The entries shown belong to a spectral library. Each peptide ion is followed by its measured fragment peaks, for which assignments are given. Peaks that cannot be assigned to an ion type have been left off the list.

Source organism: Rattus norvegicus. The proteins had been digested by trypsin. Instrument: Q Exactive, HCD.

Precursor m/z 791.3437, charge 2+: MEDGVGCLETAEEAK
147.113 9 y1
201.123 10 y2-NH3
218.150 8 y2
233.095 33 a2
261.091 25 b2
272.123 11 internal DGV
302.098 9 internal EDG
329.180 10 y3-H2O
347.191 8 y3
376.116 13 b3
401.167 7 internal EDGV
433.138 16 b4
476.234 11 y4
547.276 13 y5
648.317 20 y6
777.360 18 y7
890.447 17 y8
993.458 20 y9
1032.470 7 y10-H2O
1050.476 100 y10
1206.568 19 y12
1321.596 21 y13
Estimated confidence: near certain, 99%

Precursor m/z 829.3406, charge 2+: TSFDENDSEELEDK
147.113 26 y1
161.092 60 a2
171.076 15 b2-H2O
189.087 93 b2
262.139 77 y2
318.142 21 b3-H2O
350.133 13 internal SFD
358.162 10 internal LED
373.171 56 y3-H2O
391.183 26 y3
451.184 20 b4
504.266 66 y4
633.307 17 y5
762.352 15 y6
849.385 100 y7
964.416 59 y8
1078.465 82 y9
1207.494 59 y10
1322.521 92 y11
Estimated confidence: near certain, 99%

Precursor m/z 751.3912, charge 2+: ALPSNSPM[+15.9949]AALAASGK
147.113 10 y1
157.098 16 internal PS-CO
157.134 24 a2
167.082 5 internal PS-H2O
185.093 26 internal PS
185.130 7 b2
202.083 13 internal SN
204.135 14 y2
245.096 7 internal PM[+15.9949]
281.125 17 internal PSN-H2O
291.167 30 y3
299.136 22 internal PSN
362.203 18 y4
386.169 45 internal PSNS
433.243 32 y5
466.747 22 y10(2+)
546.325 16 y6
617.364 22 y7
627.331 24 y14-CH4SO(2+)
650.322 16 b7-NH3
650.821 27 y14-NH3(2+)
651.317 28 y14-NH3(2+) M+1
659.328 100 y14(2+)
688.404 19 y8
835.441 5 y9
868.494 62 y10-CH4SO
885.421 5 b9
932.490 71 y10
955.520 13 y11-CH4SO
1019.521 23 y11
1069.566 14 y12-CH4SO
1116.554 6 y12-NH3
1133.557 18 y12
1156.603 15 y13-CH4SO
1220.587 19 y13
1253.657 12 y14-CH4SO
1317.643 14 y14
Estimated confidence: near certain, 99%

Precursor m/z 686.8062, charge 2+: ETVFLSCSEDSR
158.092 1 y1-NH3
173.128 4 internal TV-CO
175.119 6 y1
201.122 6 internal TV
203.102 6 a2
213.086 29 b2-H2O
219.148 7 internal VF-CO
231.097 12 b2
233.164 7 internal FL-CO
245.124 1 y2-NH3
247.143 6 internal VF
261.159 4 internal FL
262.150 43 y2
312.155 32 b3-H2O
330.164 14 b3
348.191 4 internal TVF
377.175 3 y3
449.239 3 a4
459.220 6 b4-H2O
477.233 5 b4
506.220 1 y4
572.305 1 b5-H2O
593.254 7 y5
696.260 24 y6
765.283 3 y7-H2O
783.292 100 y7
878.366 4 y8-H2O
879.356 3 y8-NH3
896.375 61 y8
1025.433 1 y9-H2O
1043.444 59 y9
1142.515 14 y10
Estimated confidence: near certain, 99%

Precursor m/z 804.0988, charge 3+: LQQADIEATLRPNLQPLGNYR
175.119 7 y1
225.123 13 b2-NH3
242.149 33 b2
315.129 4 internal QAD
370.207 11 b3
556.274 4 b5
719.385 13 y6
771.437 9 y13(2+)
806.949 32 y14(2+)
807.452 35 y14(2+) M+1
862.964 5 y15-NH3(2+)
871.469 38 y15(2+)
871.970 46 y15(2+) M+1
928.010 26 y16(2+)
928.512 45 y16(2+) M+1
985.522 36 y17(2+)
1021.047 42 y18(2+)
1021.545 58 y18(2+) M+1
1076.070 10 y19-H2O(2+)
1076.572 33 y19-NH3(2+)
1085.073 68 y19(2+)
1085.573 100 y19(2+) M+1
1140.599 8 y20-NH3(2+)
1141.094 18 y20-NH3(2+) M+1
1171.625 17 y10
Estimated confidence: near certain, 99%